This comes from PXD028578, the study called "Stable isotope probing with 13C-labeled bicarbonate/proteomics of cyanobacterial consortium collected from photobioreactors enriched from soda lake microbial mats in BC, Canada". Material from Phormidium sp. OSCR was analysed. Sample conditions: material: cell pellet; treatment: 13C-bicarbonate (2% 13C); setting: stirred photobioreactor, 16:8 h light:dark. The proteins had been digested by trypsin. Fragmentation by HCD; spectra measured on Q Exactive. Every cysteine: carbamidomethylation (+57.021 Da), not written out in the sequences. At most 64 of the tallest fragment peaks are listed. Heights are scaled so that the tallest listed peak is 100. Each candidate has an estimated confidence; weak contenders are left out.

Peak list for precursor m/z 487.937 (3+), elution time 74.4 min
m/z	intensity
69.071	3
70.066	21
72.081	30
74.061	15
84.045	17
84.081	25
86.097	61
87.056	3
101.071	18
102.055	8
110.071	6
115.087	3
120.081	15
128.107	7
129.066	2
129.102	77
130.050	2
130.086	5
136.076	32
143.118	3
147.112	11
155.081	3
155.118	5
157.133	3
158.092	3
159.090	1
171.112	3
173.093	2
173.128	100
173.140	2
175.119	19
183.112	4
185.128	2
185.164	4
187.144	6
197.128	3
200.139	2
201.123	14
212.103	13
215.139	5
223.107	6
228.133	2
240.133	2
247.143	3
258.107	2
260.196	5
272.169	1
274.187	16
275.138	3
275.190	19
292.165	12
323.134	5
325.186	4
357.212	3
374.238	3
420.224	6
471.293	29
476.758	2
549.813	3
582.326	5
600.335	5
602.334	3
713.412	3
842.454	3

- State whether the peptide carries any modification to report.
  None to report.

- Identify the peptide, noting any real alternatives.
  TVYKQEIEPNLK - 99%

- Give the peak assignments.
  - 173.128: a2
- 129.102: y1-18
- 86.097: imm(L/I)
- 136.076: imm(Y)
- 72.081: imm(V)
- 471.293: y4
- 84.081: imm(K-17)
- 70.066: imm(P)
- 101.071: imm(Q)
- 84.045: imm(E-18)
- 74.061: y1^2
- 201.123: b2
- 212.103: int PN
- 292.165: int YK
- 147.112: y1
- 102.055: imm(E)
- 420.224: int YKQ
- 260.196: y2
- 130.086: y1-17
- 600.335: y5
- 582.326: y5-18
- 325.186: int PNL
- 183.112: b2-18
- 357.212: y6^2
- 549.813: y9^2
- 713.412: y6
- 87.056: imm(N)
- 842.454: y7
- 602.334: b5-18
- 374.238: y3
- 258.107: int QE
- 476.758: y8-18^2
- 200.139: int NL-28
- 228.133: int NL